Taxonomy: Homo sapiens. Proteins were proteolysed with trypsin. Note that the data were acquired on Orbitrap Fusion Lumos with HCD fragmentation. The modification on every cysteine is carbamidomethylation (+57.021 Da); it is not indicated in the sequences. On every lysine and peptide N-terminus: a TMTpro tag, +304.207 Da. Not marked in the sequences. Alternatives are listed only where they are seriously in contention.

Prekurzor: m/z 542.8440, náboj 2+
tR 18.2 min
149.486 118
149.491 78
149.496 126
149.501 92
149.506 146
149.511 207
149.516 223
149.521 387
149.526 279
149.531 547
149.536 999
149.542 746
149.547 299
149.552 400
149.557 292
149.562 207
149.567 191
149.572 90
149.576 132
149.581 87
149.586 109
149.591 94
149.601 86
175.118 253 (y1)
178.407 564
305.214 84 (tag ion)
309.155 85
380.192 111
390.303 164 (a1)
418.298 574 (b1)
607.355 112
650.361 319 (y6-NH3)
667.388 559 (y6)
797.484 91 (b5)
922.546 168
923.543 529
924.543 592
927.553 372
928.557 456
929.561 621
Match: LPPNALR
ID confidence: 80%
Other contenders: -